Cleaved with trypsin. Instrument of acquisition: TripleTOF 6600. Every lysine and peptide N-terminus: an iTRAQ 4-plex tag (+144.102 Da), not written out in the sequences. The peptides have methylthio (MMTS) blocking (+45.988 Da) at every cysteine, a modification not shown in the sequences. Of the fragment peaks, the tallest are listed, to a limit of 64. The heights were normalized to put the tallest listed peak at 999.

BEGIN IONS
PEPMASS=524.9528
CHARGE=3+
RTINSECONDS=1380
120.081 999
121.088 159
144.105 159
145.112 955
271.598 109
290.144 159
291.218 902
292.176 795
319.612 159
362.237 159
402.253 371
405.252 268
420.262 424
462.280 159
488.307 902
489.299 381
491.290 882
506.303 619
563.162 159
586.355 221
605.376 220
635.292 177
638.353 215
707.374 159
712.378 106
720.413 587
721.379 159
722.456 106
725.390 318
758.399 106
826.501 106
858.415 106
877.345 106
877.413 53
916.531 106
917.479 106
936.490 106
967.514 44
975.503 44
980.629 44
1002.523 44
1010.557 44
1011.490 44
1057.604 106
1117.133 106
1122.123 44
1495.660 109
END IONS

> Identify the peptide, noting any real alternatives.
FITVDQSFAEK
Confidence: high

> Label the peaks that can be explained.
120.081 imm. F; 291.218 y1; 488.307 b3-H2O; 491.290 y3; 292.176 b1; 506.303 b3; 720.413 b5; 420.262 y2; 402.253 y2-H2O; 725.390 y5; 405.252 b2; 605.376 b4; 638.353 y4; 707.374 y5-H2O; 917.479 b7-H2O

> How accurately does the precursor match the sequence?
Expected m/z 524.9552; deviation -4.6 ppm.

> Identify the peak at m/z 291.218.
You are looking at y1 at m/z 291.218, which corresponds to the last residue (K), charge 1+.

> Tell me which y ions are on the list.
y1, y2, y3, y4 and y5.

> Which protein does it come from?
Nucleoside diphosphate kinase (COLO4_12396, A0A1R3K110), residues 37 to 47.